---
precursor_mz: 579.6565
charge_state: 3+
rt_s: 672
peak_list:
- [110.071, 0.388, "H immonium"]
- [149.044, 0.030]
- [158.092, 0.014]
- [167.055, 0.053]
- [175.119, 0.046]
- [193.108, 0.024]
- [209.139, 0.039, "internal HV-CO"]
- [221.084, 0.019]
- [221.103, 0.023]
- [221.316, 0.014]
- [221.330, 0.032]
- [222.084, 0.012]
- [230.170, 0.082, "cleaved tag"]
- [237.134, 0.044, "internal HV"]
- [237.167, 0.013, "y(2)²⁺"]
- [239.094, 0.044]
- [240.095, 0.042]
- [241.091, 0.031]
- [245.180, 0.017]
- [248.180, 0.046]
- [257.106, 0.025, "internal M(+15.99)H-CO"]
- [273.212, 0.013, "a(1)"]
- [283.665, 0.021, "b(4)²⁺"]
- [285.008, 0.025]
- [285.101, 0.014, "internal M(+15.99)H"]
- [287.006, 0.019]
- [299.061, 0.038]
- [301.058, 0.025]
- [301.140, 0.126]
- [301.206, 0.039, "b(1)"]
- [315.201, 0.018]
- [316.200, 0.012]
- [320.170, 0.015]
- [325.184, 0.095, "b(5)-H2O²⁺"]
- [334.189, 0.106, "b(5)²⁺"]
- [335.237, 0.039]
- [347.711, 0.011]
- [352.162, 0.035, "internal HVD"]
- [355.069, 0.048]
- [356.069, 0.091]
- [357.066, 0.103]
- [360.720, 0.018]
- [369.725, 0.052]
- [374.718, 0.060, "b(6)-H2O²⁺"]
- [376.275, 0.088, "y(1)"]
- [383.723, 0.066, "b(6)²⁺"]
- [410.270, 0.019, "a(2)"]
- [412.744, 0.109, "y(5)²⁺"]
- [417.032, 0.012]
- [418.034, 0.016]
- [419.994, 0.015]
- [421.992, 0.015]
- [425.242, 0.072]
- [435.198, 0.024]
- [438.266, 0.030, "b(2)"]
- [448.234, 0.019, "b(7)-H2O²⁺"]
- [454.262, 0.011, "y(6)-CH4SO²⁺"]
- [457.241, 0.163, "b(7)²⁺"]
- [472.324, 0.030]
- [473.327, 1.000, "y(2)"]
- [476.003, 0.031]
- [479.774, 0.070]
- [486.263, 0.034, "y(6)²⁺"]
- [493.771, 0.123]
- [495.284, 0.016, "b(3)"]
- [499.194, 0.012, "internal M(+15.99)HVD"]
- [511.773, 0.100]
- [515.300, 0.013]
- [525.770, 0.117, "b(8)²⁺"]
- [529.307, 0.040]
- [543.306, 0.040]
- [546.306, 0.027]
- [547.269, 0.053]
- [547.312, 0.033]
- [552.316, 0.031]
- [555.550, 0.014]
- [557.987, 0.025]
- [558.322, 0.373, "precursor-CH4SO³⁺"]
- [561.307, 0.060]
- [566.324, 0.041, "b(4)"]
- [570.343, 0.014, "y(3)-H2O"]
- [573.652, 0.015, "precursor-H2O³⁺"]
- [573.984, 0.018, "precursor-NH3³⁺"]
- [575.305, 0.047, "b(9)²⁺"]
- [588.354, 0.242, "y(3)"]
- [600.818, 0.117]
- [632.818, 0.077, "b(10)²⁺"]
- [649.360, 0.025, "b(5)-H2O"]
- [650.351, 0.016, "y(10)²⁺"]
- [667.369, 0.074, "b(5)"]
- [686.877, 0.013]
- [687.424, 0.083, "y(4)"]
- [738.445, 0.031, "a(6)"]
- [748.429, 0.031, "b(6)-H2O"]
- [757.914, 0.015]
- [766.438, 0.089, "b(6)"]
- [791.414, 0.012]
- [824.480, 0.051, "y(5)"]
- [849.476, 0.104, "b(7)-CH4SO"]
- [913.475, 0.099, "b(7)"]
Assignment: (+229.16)-AHGATVM(+15.99)HVDPK(+229.16)
ID confidence: confident
Mods: a TMT 6/10/11-plex tag on the N-terminus, oxidation on M7 and a TMT 6/10/11-plex tag on K12; Chemical formula: C70[13C]8H127N19[15N]2O21S; Mass error: +1.8 ppm; Bond coverage: 11 of 11; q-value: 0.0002; Protein match: Formate dehydrogenase-N subunit alpha (fdnG, A0ABX6NIA5); Position in protein: 242-253; Observed mass: 1735.948 Da; Stretches of unproven order: none

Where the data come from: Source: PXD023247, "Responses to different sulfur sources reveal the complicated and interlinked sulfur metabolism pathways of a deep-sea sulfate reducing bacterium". Sample: Oceanidesulfovibrio marinus. Sample conditions: run type: fraction series; strain: CS1; material: cells. The enzyme used for digestion was trypsin. Recorded with HCD fragmentation (instrument: Q Exactive Plus).